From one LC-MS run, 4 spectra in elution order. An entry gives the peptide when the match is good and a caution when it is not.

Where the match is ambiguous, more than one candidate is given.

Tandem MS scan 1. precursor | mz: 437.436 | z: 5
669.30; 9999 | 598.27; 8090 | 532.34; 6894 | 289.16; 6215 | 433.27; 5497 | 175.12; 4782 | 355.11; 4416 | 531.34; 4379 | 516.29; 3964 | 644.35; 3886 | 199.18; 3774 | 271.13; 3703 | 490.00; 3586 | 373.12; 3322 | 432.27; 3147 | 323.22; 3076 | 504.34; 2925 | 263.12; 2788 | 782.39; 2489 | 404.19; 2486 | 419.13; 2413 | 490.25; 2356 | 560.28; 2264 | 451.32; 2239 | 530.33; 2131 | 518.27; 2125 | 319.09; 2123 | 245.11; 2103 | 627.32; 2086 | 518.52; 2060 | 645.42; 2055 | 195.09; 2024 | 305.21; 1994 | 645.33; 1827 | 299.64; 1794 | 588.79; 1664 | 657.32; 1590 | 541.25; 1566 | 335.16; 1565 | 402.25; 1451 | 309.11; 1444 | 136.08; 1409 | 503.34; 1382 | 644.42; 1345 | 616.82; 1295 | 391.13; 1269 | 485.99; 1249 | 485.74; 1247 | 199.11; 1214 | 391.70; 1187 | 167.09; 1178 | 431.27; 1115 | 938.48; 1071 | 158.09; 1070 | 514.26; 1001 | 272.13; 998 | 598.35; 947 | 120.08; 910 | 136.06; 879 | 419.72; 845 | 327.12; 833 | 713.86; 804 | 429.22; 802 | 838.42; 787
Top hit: (tmtpro)-LLETTDRPDGHQNNLR
Confidence: good, 90%
Could also be: none
Theoretical neutral mass: 2182.1415 Da
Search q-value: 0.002
From protein: Importin subunit beta-1 (KPNB1, Q14974)
Species: Homo sapiens
Measured neutral mass: 2182.144 Da
Annotated peaks:
669.30; 9999 = n/a | 598.27; 8090 = n/a | 532.34; 6894 = n/a | 289.16; 6215 = n/a | 433.27; 5497 = n/a | 175.12; 4782 = y1 | 355.11; 4416 = n/a | 531.34; 4379 = n/a | 516.29; 3964 = y4 | 644.35; 3886 = y5 | 199.18; 3774 = n/a | 271.13; 3703 = n/a | 490.00; 3586 = n/a | 373.12; 3322 = n/a | 432.27; 3147 = n/a | 323.22; 3076 = n/a | 504.34; 2925 = n/a | 263.12; 2788 = n/a | 782.39; 2489 = n/a | 404.19; 2486 = n/a | 419.13; 2413 = n/a | 490.25; 2356 = n/a | 560.28; 2264 = n/a | 451.32; 2239 = n/a | 530.33; 2131 = n/a | 518.27; 2125 = n/a | 319.09; 2123 = n/a | 245.11; 2103 = n/a | 627.32; 2086 = y5-NH3 | 518.52; 2060 = n/a | 645.42; 2055 = n/a | 195.09; 2024 = n/a | 305.21; 1994 = tag ion | 645.33; 1827 = n/a | 299.64; 1794 = n/a | 588.79; 1664 = n/a | 657.32; 1590 = n/a | 541.25; 1566 = n/a | 335.16; 1565 = n/a | 402.25; 1451 = y3 | 309.11; 1444 = n/a | 136.08; 1409 = n/a | 503.34; 1382 = n/a | 644.42; 1345 = n/a | 616.82; 1295 = n/a | 391.13; 1269 = n/a | 485.99; 1249 = n/a | 485.74; 1247 = n/a | 199.11; 1214 = n/a | 391.70; 1187 = n/a | 167.09; 1178 = n/a | 431.27; 1115 = n/a | 938.48; 1071 = n/a | 158.09; 1070 = y1-NH3 | 514.26; 1001 = n/a | 272.13; 998 = n/a | 598.35; 947 = n/a | 120.08; 910 = n/a | 136.06; 879 = n/a | 419.72; 845 = y7²⁺ | 327.12; 833 = n/a | 713.86; 804 = n/a | 429.22; 802 = n/a | 838.42; 787 = y7

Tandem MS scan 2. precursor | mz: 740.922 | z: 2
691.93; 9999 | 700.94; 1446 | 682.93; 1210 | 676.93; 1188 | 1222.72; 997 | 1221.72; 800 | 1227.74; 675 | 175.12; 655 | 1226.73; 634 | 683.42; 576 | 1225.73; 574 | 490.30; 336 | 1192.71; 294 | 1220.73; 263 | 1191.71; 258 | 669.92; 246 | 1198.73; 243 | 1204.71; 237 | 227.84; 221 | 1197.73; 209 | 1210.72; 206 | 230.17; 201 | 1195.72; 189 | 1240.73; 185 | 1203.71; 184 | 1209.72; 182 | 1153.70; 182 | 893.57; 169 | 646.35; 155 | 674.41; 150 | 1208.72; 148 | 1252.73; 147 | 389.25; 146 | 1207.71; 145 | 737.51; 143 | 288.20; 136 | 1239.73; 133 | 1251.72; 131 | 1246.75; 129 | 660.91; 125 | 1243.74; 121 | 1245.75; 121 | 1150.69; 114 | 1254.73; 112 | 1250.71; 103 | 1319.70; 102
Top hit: (tmtpro)-K(tmtpro)SS(ph)TTLR
Confidence: tentative, 60%
Could also be: (tmtpro)-K(tmtpro)S(ph)STTLR (speculative, 35%)
Too few site-determining ions to place the modification firmly.
From protein: Serine/threonine-protein kinase D2 (PRKD2, Q9BZL6)
Species: Homo sapiens
Measured neutral mass: 1479.829 Da
Annotated peaks for the leading candidate:
691.93; 9999 = precursor-H3PO4²⁺ | 700.94; 1446 = n/a | 682.93; 1210 = n/a | 676.93; 1188 = n/a | 1222.72; 997 = n/a | 1221.72; 800 = n/a | 1227.74; 675 = n/a | 175.12; 655 = y1 | 1226.73; 634 = n/a | 683.42; 576 = n/a | 1225.73; 574 = n/a | 490.30; 336 = y4 | 1192.71; 294 = n/a | 1220.73; 263 = n/a | 1191.71; 258 = n/a | 669.92; 246 = n/a | 1198.73; 243 = n/a | 1204.71; 237 = n/a | 227.84; 221 = n/a | 1197.73; 209 = n/a | 1210.72; 206 = n/a | 230.17; 201 = n/a | 1195.72; 189 = n/a | 1240.73; 185 = n/a | 1203.71; 184 = n/a | 1209.72; 182 = n/a | 1153.70; 182 = n/a | 893.57; 169 = b3-H3PO4 | 646.35; 155 = y6-H3PO4 | 674.41; 150 = n/a | 1208.72; 148 = n/a | 1252.73; 147 = n/a | 389.25; 146 = y3 | 1207.71; 145 = n/a | 737.51; 143 = b1 | 288.20; 136 = y2 | 1239.73; 133 = n/a | 1251.72; 131 = n/a | 1246.75; 129 = n/a | 660.91; 125 = n/a | 1243.74; 121 = n/a | 1245.75; 121 = n/a | 1150.69; 114 = n/a | 1254.73; 112 = n/a | 1250.71; 103 = n/a | 1319.70; 102 = n/a

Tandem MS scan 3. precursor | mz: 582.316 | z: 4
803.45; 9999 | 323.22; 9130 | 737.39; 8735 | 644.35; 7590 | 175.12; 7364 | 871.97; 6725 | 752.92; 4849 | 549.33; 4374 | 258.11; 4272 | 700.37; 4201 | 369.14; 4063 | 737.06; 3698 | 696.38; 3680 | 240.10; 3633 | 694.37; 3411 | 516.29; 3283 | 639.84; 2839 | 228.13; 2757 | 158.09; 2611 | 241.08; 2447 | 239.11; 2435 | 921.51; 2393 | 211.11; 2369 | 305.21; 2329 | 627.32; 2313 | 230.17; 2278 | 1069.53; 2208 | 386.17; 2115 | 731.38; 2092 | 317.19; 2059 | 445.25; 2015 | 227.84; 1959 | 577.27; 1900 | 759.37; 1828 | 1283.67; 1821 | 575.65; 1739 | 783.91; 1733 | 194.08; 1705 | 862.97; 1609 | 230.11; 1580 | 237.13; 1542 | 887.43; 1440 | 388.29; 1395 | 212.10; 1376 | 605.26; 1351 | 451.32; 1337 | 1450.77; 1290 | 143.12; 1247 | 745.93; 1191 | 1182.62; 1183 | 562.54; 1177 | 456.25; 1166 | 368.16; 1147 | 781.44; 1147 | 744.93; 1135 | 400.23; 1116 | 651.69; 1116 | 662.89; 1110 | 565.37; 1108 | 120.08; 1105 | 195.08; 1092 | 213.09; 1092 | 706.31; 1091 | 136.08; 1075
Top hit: (tmtpro)-VQEQVHTLLSQDQAQAAR
Confidence: good, 90%
Could also be: none
Theoretical neutral mass: 2325.2362 Da
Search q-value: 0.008
From protein: Cytoskeleton-associated protein 4 (CKAP4, Q07065)
Species: Homo sapiens
Measured neutral mass: 2325.235 Da
Annotated peaks:
803.45; 9999 = n/a | 323.22; 9130 = n/a | 737.39; 8735 = n/a | 644.35; 7590 = y6 | 175.12; 7364 = y1 | 871.97; 6725 = n/a | 752.92; 4849 = n/a | 549.33; 4374 = n/a | 258.11; 4272 = n/a | 700.37; 4201 = n/a | 369.14; 4063 = n/a | 737.06; 3698 = n/a | 696.38; 3680 = n/a | 240.10; 3633 = n/a | 694.37; 3411 = n/a | 516.29; 3283 = y5 | 639.84; 2839 = n/a | 228.13; 2757 = n/a | 158.09; 2611 = y1-NH3 | 241.08; 2447 = n/a | 239.11; 2435 = n/a | 921.51; 2393 = n/a | 211.11; 2369 = n/a | 305.21; 2329 = tag ion | 627.32; 2313 = y6-NH3 | 230.17; 2278 = n/a | 1069.53; 2208 = y10-H2O | 386.17; 2115 = int QEQ | 731.38; 2092 = n/a | 317.19; 2059 = y3 | 445.25; 2015 = y4 | 227.84; 1959 = n/a | 577.27; 1900 = n/a | 759.37; 1828 = y7 | 1283.67; 1821 = y12-H2O | 575.65; 1739 = n/a | 783.91; 1733 = n/a | 194.08; 1705 = n/a | 862.97; 1609 = n/a | 230.11; 1580 = n/a | 237.13; 1542 = n/a | 887.43; 1440 = y8 | 388.29; 1395 = n/a | 212.10; 1376 = n/a | 605.26; 1351 = n/a | 451.32; 1337 = n/a | 1450.77; 1290 = n/a | 143.12; 1247 = n/a | 745.93; 1191 = n/a | 1182.62; 1183 = y11-H2O | 562.54; 1177 = n/a | 456.25; 1166 = n/a | 368.16; 1147 = int QEQ-H2O | 781.44; 1147 = n/a | 744.93; 1135 = n/a | 400.23; 1116 = n/a | 651.69; 1116 = n/a | 662.89; 1110 = n/a | 565.37; 1108 = n/a | 120.08; 1105 = n/a | 195.08; 1092 = n/a | 213.09; 1092 = n/a | 706.31; 1091 = n/a | 136.08; 1075 = n/a

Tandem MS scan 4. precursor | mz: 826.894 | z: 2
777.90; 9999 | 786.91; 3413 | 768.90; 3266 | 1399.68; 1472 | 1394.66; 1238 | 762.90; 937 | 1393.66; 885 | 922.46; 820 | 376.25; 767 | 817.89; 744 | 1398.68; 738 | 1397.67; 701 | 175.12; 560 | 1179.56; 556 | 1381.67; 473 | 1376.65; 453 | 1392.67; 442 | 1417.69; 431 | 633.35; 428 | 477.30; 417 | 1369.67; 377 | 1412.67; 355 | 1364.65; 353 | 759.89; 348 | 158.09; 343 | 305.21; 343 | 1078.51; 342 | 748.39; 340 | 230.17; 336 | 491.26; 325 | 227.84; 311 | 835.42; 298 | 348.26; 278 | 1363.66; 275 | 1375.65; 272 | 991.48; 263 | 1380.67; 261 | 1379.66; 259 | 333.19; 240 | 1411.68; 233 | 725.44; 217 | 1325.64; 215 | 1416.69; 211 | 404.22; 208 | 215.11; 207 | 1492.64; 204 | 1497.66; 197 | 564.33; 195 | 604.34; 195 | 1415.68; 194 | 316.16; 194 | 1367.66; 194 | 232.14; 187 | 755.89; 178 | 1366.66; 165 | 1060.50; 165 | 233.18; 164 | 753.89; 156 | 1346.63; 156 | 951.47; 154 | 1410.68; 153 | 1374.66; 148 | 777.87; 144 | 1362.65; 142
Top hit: (tmtpro)-ATSS(ph)SSGSLSATGR
Confidence: firm, 98%
Could also be: none
Theoretical neutral mass: 1651.7739 Da
From protein: Lamin-B2 (LMNB2, Q03252)
Species: Homo sapiens
Measured neutral mass: 1651.773 Da
Annotated peaks:
777.90; 9999 = precursor-H3PO4²⁺ | 786.91; 3413 = n/a | 768.90; 3266 = n/a | 1399.68; 1472 = n/a | 1394.66; 1238 = n/a | 762.90; 937 = n/a | 1393.66; 885 = n/a | 922.46; 820 = y10 | 376.25; 767 = b1 | 817.89; 744 = precursor-H2O²⁺ | 1398.68; 738 = n/a | 1397.67; 701 = n/a | 175.12; 560 = y1 | 1179.56; 556 = y13-H3PO4 | 1381.67; 473 = n/a | 1376.65; 453 = n/a | 1392.67; 442 = n/a | 1417.69; 431 = n/a | 633.35; 428 = b4-H3PO4 | 477.30; 417 = b2 | 1369.67; 377 = n/a | 1412.67; 355 = n/a | 1364.65; 353 = n/a | 759.89; 348 = n/a | 158.09; 343 = y1-NH3 | 305.21; 343 = tag ion | 1078.51; 342 = y12-H3PO4 | 748.39; 340 = y8 | 230.17; 336 = n/a | 491.26; 325 = y5 | 227.84; 311 = n/a | 835.42; 298 = y9 | 348.26; 278 = a1 | 1363.66; 275 = n/a | 1375.65; 272 = n/a | 991.48; 263 = y11-H3PO4 | 1380.67; 261 = n/a | 1379.66; 259 = n/a | 333.19; 240 = y3 | 1411.68; 233 = n/a | 725.44; 217 = n/a | 1325.64; 215 = n/a | 1416.69; 211 = n/a | 404.22; 208 = y4 | 215.11; 207 = y2-NH3 | 1492.64; 204 = n/a | 1497.66; 197 = n/a | 564.33; 195 = b3 | 604.34; 195 = y6 | 1415.68; 194 = n/a | 316.16; 194 = y3-NH3 | 1367.66; 194 = n/a | 232.14; 187 = y2 | 755.89; 178 = n/a | 1366.66; 165 = n/a | 1060.50; 165 = n/a | 233.18; 164 = n/a | 753.89; 156 = n/a | 1346.63; 156 = n/a | 951.47; 154 = b8-H3PO4 | 1410.68; 153 = n/a | 1374.66; 148 = n/a | 777.87; 144 = n/a | 1362.65; 142 = n/a

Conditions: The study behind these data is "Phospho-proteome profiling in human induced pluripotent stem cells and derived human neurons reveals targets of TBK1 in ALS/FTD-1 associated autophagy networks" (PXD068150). Derived from Homo sapiens. Conditions of this sample: method: TMTpro 18-plex, Orbitrap HCD MS2. The digest was prepared with trypsin. Fragmentation: HCD.